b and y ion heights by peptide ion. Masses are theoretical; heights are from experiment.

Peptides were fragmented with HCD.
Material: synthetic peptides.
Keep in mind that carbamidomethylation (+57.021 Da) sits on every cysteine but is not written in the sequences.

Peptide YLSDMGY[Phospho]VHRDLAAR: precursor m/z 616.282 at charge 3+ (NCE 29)
175.119[200] <y1>
277.155[1100] <b2>
364.187[100] <b3>
419.736[200] <y7^2>
430.277[500] <y4>
469.270[200] <y8^2>
479.214[100] <b4>
545.304[100] <y5>
590.785[200] <y9^2>
619.296[1700] <y10^2>
684.816[2400] <y11^2>
742.329[1400] <y12^2>
785.845[10000] <y13^2>
842.387[1100] <y14^2>

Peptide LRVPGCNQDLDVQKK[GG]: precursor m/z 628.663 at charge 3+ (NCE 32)
261.156[900] <y1>
270.192[1100] <b2>
369.261[2900] <b3>
389.251[1899] <y2>
399.208[1100] <b7^2>
517.309[1200] <y3>
520.751[600] <b9^2>
523.335[2200] <b5>
577.293[2100] <b10^2>
601.312[700] <y9^2>
616.378[1500] <y4>
683.366[2200] <b6>
731.405[4500] <y5>
797.409[1600] <b7>
812.417[10000] <b14^2>
959.516[2100] <y7>
1040.494[1899] <b9>

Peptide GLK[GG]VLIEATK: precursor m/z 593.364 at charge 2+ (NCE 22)
147.113[600] <y1>
171.113[400] <b2>
248.160[600] <y2>
319.198[900] <y3>
413.251[5898] <b3>
448.240[1899] <y4>
508.311[10000] <y8^2>
512.319[2600] <b4>
561.324[2100] <y5>
564.853[1500] <y9^2>
625.403[1400] <b5>
674.408[3899] <y6>
738.487[1200] <b6>
773.477[6699] <y7>
867.530[500] <b7>
938.567[400] <b8>
1015.615[1200] <y8>
1039.615[600] <b9>

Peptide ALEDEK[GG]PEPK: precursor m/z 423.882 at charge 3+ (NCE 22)
147.113[400] <y1>
185.128[4399] <b2>
235.634[1400] <y4^2>
244.166[5200] <y2>
314.171[400] <b3>
356.703[900] <y5^2>
373.208[400] <y3>
400.693[800] <b6^2>
421.224[900] <y6^2>
429.198[400] <b4>
470.261[10000] <y4>
478.738[1400] <y7^2>
513.741[200] <b8^2>
543.259[6699] <y8^2>
558.241[800] <b5>
599.801[3301] <y9^2>
712.399[700] <y5>
800.378[600] <b6>
841.441[600] <y6>
956.468[700] <y7>

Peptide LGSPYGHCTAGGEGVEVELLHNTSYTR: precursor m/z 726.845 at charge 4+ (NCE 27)
171.113[3059] <b2>
175.119[353] <y1>
258.145[2235] <b3>
439.230[471] <y3>
439.709[1412] <y7^2>
496.251[471] <y8^2>
518.261[353] <b5>
552.793[588] <y9^2>
579.753[706] <b12^2>
617.315[1059] <y10^2>
627.310[471] <y5>
644.275[588] <b13^2>
666.849[2354] <y11^2>
672.786[706] <b14^2>
731.370[6235] <y12^2>
741.353[1647] <y6>
780.904[1765] <y13^2>
796.373[1412] <y22^3>
809.415[5293] <y14^2>
836.375[471] <b17^2>
850.727[1059] <y23^3>
873.936[1530] <y15^2>
877.071[471] <b25^3>
878.411[2825] <y7>
883.078[10000] <y24^3>
902.447[1765] <y16^2>
912.089[1530] <y25^3>
930.958[3765] <y17^2>
931.096[3530] <y26^3>
957.439[471] <b19^2>
966.477[1294] <y18^2>
991.496[1177] <y8>
1017.000[941] <y19^2>
1097.016[706] <y20^2>
1233.622[588] <y10>